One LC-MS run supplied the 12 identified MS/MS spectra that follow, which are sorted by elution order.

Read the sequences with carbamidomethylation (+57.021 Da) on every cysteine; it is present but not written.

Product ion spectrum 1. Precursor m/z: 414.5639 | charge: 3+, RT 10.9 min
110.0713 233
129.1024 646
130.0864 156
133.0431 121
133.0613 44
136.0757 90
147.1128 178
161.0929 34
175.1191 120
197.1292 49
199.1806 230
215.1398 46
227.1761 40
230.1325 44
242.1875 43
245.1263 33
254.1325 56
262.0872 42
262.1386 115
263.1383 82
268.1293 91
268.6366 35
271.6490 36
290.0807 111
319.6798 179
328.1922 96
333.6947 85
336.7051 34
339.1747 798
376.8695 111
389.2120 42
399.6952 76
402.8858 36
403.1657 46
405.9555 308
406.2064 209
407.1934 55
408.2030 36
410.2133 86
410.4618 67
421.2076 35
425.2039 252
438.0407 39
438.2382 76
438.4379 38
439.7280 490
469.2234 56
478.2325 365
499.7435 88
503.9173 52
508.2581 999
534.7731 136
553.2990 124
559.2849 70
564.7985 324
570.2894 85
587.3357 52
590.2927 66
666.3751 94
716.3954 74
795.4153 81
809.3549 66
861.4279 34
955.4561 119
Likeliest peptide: LLHYRPSAER
Match probability: 0.99
Formula: C55H88N18O15
Mass error: +1.8 ppm
Species: Mus musculus
Explained peaks: immonium H at 110.07, immonium Y at 136.08, y1 at 175.12, a2 at 199.18, b2 at 227.18, y8^3 at 339.17, y9^3 at 376.87, y7^2 at 439.73, y8-NH3^2 at 499.74, y8^2 at 508.26, y5 at 559.28, y9^2 at 564.80, b5-NH3 at 666.38, y7-NH3 at 861.43

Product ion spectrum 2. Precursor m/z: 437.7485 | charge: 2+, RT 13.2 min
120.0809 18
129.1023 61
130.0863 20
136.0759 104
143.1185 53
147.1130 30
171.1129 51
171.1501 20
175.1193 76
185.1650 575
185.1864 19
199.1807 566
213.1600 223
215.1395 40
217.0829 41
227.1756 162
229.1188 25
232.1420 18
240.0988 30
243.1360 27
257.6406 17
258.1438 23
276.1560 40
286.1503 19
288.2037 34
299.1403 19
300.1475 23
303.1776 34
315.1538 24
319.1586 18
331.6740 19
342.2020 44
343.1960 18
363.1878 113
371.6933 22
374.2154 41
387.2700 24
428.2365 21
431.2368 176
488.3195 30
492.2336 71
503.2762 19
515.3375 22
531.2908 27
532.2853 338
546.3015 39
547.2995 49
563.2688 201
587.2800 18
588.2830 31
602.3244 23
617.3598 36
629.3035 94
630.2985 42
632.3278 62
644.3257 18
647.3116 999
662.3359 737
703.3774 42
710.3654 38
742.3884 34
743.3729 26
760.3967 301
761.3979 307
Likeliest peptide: LVVAESEK
Match probability: 0.99
Formula: C38H67N9O14
Mass error: +1.9 ppm
Species: Mus musculus
Explained peaks: y1-H2O at 129.10, y1-NH3 at 130.09, y1 at 147.11, a2 at 185.17, b2 at 213.16, y2-H2O at 258.14, y2 at 276.16, y6^2 at 331.67, y3 at 363.19, y4 at 492.23, y5 at 563.27, y6-H2O at 644.33, y6 at 662.34, y7 at 761.40

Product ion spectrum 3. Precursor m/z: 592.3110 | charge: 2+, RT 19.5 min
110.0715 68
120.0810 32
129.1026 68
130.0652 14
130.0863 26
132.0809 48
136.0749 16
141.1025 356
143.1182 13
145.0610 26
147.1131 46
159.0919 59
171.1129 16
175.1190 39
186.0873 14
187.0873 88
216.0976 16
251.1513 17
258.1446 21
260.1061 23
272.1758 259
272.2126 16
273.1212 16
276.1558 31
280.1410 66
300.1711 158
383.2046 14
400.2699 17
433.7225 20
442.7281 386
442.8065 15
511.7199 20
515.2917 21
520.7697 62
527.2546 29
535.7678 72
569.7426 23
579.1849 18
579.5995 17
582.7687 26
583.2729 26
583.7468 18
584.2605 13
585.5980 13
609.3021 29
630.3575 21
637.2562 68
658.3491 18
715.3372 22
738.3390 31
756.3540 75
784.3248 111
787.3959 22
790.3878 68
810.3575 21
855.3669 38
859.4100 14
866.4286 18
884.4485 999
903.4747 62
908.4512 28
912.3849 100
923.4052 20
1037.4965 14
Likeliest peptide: LWPERPEEK
Match probability: 0.99
Formula: C54H82N14O16
Mass error: +3.5 ppm
Species: Mus musculus
Explained peaks: y1-H2O at 129.10, y1-NH3 at 130.09, y1 at 147.11, immonium W at 159.09, y2-H2O at 258.14, a2 at 272.18, y2 at 276.16, b2 at 300.17, int PER at 383.20, y7-H2O^2 at 433.72, y7^2 at 442.73, y8-NH3^2 at 527.25, y8^2 at 535.77, int PERPE at 609.30, y5 at 658.35, int PERPEE at 738.34, y6 at 787.40, y7 at 884.45
Likely interfering peptide: AAHLCAEAALR (2+), giving y1 at 175.12, b3 at 280.14, y6 at 630.36, y7 at 790.39, y8 at 903.47

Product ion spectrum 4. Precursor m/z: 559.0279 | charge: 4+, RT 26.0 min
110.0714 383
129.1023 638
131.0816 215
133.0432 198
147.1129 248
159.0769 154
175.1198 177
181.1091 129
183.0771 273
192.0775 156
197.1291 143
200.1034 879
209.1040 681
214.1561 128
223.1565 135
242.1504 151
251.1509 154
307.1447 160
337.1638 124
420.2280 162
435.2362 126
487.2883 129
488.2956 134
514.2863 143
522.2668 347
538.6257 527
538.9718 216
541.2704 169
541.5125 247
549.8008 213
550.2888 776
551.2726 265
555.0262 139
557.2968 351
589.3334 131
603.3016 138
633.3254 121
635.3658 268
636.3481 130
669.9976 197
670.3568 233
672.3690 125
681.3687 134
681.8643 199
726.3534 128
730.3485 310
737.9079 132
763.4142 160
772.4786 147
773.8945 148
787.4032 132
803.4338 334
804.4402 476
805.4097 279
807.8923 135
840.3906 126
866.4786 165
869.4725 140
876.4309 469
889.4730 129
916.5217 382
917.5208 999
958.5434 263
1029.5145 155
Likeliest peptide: AHQGPKPGCTGLCAQLHLCK
Match probability: 0.90
Formula: C93H153N31O27S3
Mass error: +4.9 ppm
Species: Mus musculus
Explained peaks: immonium H at 110.07, y1-H2O at 129.10, immonium C(cam) at 133.04, y1 at 147.11, a2 at 181.11, b2 at 209.10, y2 at 307.14, b3 at 337.16, y3 at 420.23, y7^2 at 435.24, y19^4 at 541.27, y4 at 557.30, y14^2 at 807.89, y7 at 869.47, y8 at 1029.51

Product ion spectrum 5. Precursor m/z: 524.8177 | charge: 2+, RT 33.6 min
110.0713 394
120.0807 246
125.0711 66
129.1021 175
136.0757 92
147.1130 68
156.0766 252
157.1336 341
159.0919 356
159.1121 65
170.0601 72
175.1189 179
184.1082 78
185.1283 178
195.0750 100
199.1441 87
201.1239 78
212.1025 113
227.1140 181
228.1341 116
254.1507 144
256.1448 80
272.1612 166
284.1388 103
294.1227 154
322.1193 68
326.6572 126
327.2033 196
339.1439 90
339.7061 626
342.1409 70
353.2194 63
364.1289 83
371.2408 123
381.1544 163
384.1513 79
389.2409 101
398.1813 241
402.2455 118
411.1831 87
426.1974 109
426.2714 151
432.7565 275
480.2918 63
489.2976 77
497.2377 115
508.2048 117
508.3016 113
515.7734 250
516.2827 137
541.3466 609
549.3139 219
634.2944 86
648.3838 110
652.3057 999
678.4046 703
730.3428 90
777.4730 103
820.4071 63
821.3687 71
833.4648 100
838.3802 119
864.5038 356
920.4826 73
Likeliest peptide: ALSVHGLPVR
Match probability: 0.99
Formula: C47H81N15O12
Mass error: +1.8 ppm
Species: Mus musculus
Explained peaks: immonium H at 110.07, a2 at 157.13, y1 at 175.12, b2 at 185.13, int LS at 201.12, b3-H2O at 254.15, b3 at 272.16, b4-H2O at 353.22, y3 at 371.24, y7^2 at 389.24, y8^2 at 432.76, y9-H2O^2 at 480.29, y9^2 at 489.30, y5 at 541.35, y7 at 777.47, y8 at 864.50

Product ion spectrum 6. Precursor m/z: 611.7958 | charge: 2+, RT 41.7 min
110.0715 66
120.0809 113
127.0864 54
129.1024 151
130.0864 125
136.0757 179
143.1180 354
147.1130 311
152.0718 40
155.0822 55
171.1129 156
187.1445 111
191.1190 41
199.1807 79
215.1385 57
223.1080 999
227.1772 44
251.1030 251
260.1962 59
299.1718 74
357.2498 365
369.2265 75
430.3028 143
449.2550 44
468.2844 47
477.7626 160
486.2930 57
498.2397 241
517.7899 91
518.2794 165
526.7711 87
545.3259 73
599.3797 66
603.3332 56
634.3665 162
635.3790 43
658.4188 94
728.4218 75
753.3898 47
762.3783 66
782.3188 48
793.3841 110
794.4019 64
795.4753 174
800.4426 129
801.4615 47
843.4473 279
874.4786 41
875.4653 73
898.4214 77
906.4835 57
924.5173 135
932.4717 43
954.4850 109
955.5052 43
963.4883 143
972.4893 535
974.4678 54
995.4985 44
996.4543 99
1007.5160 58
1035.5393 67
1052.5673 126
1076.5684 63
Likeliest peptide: SYEDELEPLK
Match probability: 0.99
Formula: C54H83N11O21
Mass error: +0.4 ppm
Species: Mus musculus
Explained peaks: y1-H2O at 129.10, y1-NH3 at 130.09, immonium Y at 136.08, y1 at 147.11, a2 at 223.11, b2 at 251.10, y2 at 260.20, y3 at 357.25, y4-H2O at 468.28, y4 at 486.29, y5 at 599.38, y6 at 728.42, y7 at 843.45, y8-H2O at 954.49, y8 at 972.49

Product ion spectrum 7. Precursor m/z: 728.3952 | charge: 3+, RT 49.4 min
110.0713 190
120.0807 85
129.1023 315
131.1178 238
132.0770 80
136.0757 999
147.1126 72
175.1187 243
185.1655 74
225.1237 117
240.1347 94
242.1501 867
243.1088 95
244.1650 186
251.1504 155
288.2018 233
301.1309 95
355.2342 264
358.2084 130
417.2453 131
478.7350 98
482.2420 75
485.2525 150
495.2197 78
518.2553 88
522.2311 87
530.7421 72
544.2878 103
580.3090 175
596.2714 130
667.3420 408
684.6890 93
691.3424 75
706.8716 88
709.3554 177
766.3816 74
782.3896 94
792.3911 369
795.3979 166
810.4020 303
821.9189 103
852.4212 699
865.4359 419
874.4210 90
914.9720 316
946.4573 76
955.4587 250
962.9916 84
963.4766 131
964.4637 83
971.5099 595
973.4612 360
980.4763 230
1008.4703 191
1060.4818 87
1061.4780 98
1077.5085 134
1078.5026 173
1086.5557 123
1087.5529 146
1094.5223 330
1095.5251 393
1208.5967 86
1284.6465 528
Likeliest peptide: LQLVSTEKPALENELGQGEK
Match probability: 0.90
Formula: C94H159N25O34
Mass error: +7.2 ppm
Species: Mus musculus
Explained peaks: y1-H2O at 129.10, y1 at 147.11, b2-NH3 at 225.12, b2 at 242.15, int GQG at 243.11, b3 at 355.23, y5 at 518.26, y13^2 at 706.87, y15^2 at 821.92, y16^2 at 865.44, y8 at 874.42, y17^2 at 914.97, y18-NH3^2 at 962.99, y18^2 at 971.51, y12 at 1284.65
Likely interfering peptide: LHDETLTYLNQGQSYEIR (3+), giving y1 at 175.12, b2 at 251.15, y2 at 288.20, y3 at 417.25, b4 at 495.22, y4 at 580.31, b5 at 596.27, y5 at 667.34, b6 at 709.36, y6 at 795.40, b7 at 810.40, y7 at 852.42, b8 at 973.46, y8 at 980.48, y9 at 1094.52

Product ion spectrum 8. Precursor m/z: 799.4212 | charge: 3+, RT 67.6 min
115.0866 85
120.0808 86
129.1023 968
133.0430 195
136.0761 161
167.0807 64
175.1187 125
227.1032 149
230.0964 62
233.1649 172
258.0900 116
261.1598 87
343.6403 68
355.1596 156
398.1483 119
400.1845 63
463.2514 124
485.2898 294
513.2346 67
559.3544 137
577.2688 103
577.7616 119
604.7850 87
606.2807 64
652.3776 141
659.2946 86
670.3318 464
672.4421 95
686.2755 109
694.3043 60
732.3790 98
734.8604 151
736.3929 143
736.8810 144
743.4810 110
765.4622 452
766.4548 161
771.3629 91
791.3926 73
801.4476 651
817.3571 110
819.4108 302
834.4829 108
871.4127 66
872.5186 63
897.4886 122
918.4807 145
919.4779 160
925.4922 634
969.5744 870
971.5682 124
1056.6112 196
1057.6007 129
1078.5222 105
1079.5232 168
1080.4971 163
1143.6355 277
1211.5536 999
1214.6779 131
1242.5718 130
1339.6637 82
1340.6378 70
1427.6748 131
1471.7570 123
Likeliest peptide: GLRPEVICPCASSPEALTVAIR
Match probability: 0.99
Formula: C102H174N30O32S2
Mass error: +2.7 ppm
Species: Mus musculus
Explained peaks: immonium C(cam) at 133.04, y1 at 175.12, b8^2 at 463.25, y9^2 at 485.29, y5 at 559.35, b6 at 652.38, y6 at 672.44, y7 at 743.48, b7 at 765.46, y8 at 872.52, b8 at 925.49, y9 at 969.57, y10 at 1056.61, y11 at 1143.64, y12 at 1214.68, b12 at 1340.64, b13 at 1427.67, y14 at 1471.76

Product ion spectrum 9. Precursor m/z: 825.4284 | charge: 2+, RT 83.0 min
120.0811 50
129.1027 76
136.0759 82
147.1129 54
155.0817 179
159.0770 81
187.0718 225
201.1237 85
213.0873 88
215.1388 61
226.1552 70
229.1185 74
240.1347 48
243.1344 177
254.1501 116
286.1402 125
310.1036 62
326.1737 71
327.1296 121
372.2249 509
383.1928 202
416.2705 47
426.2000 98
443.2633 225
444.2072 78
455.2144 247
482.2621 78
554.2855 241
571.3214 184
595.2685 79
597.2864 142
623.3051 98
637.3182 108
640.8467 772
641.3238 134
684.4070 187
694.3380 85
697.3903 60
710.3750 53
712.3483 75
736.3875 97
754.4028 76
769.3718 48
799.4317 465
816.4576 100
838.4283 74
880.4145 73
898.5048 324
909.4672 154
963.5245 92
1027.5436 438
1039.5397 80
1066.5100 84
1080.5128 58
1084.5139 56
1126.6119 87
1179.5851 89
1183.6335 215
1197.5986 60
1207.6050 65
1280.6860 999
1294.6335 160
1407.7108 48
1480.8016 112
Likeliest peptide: LEISDEFSEAIGALR
Match probability: 0.90
Formula: C72H116N18O26
Mass error: +6.9 ppm
Species: Mus musculus
Explained peaks: immonium F at 120.08, a2 at 215.14, b2 at 243.13, y9^2 at 482.26, y8-NH3 at 799.43, y8 at 816.46, y9 at 963.52, y11 at 1207.61, y12 at 1294.63, y13 at 1407.71
Likely interfering peptide: GEVSAPDLEVSLPGVEVDIQAPGAK (3+), giving y1 at 147.11, b2 at 187.07, b3 at 286.14, y4 at 372.22, y5 at 443.26, b5 at 444.21, y6 at 571.32, y7 at 684.41, b8 at 769.37, y9 at 898.50, y10 at 1027.54, b11 at 1084.51, y11 at 1126.61, y12 at 1183.63, b12 at 1197.60, y13 at 1280.69, y15 at 1480.80

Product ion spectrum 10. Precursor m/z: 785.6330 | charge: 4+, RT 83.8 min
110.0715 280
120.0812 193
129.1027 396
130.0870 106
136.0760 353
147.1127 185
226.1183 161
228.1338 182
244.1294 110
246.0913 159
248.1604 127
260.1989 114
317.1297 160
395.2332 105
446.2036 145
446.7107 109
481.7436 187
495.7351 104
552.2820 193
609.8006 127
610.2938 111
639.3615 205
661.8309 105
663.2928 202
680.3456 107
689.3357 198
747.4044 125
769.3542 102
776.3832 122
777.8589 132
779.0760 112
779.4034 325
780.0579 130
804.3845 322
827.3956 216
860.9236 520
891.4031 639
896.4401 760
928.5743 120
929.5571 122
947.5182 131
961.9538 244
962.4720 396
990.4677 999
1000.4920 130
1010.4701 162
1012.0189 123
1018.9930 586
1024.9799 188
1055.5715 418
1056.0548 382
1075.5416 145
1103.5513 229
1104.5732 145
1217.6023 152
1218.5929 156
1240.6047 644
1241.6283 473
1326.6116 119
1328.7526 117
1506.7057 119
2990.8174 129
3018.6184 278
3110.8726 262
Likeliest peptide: YYQHALDVINMAITEHPENFNLMFTK
Match probability: 0.99
Formula: C143H211N35O41S2
Mass error: +2.7 ppm
Explained peaks: immonium H at 110.07, immonium F at 120.08, y1-H2O at 129.10, y1-NH3 at 130.09, immonium Y at 136.08, y1 at 147.11, int IN at 228.13, int NM at 246.09, y2 at 248.16, int NMA at 317.13, y3 at 395.23, b7^2 at 446.20, b8^2 at 495.74, b9^2 at 552.28, y5 at 639.36, b5 at 663.29, y11^2 at 689.34, b6 at 776.38, y13^2 at 804.38, y14^2 at 860.92, b7 at 891.40, y15^2 at 896.44, y16^2 at 961.95, a8 at 962.47, b8 at 990.47, y17-NH3^2 at 1010.47, y17^2 at 1018.99, y18^2 at 1075.54, b9 at 1103.55, b10 at 1217.60, y10 at 1240.60, y12 at 1506.71

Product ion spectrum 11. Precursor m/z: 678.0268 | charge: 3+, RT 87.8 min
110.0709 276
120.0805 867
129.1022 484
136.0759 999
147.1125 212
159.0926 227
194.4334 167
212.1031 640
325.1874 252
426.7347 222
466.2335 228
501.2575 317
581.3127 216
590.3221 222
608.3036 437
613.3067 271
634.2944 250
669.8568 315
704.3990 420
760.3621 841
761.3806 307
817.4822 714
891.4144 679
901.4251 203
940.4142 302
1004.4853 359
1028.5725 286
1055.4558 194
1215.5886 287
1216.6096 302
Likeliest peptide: KVFIDTIPNIMFFSTMK
Match probability: 0.99
Formula: C96H150N20O24S2
Mass error: +0.6 ppm
Species: Mus musculus
Explained peaks: immonium F at 120.08, y1-H2O at 129.10, y1 at 147.11, int PN at 212.10, int IPN at 325.19, y4 at 466.23, y10^2 at 608.30, y5 at 613.31, b6 at 704.40, y6 at 760.36, b7 at 817.48, y7 at 891.41, y8 at 1004.49, b9 at 1028.57, y10 at 1215.59

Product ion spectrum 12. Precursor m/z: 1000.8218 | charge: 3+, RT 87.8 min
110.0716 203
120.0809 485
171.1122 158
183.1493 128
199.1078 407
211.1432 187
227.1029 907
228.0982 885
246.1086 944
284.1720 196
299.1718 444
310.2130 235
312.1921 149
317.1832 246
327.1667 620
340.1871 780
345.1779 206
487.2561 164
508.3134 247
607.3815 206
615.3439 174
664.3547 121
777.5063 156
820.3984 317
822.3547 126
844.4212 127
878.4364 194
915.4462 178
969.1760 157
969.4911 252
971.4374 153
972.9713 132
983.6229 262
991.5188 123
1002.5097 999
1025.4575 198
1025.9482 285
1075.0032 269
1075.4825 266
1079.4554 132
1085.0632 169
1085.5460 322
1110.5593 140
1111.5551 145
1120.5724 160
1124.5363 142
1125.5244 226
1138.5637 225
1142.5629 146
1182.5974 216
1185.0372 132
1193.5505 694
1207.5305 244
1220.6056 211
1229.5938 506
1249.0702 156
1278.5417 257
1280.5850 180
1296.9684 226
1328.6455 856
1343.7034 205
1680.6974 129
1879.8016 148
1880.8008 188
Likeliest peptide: SGTVPTPLVVGLGAACELAQQEMEYDHK
Match probability: 0.90
Formula: C129H206N34O44S2
Mass error: +2.2 ppm
Species: Mus musculus
Explained peaks: immonium H at 110.07, b3-H2O at 228.10, b3 at 246.11, y2 at 284.17, int GLGA at 299.17, int PLV at 310.21, int TPL at 312.19, a4 at 317.18, b4-H2O at 327.17, b4 at 345.18, int PTPLV at 508.31, int PTPLVV at 607.38, y6 at 822.35, y18^2 at 1025.46, y19^2 at 1075.00, y8 at 1079.46, y20^2 at 1124.54, y22-H2O^2 at 1220.61, y22^2 at 1229.59, y10 at 1278.54, y24^2 at 1328.65, y13 at 1680.70, y16 at 1879.80, y16+i at 1880.80

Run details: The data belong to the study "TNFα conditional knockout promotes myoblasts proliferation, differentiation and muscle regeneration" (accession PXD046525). Species sampled: Mus musculus. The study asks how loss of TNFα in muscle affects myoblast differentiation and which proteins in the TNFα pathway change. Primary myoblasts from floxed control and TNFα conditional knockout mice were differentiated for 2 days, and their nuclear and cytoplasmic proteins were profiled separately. The sample was digested using trypsin. Which instrument and fragmentation? Orbitrap Exploris 480 and HCD.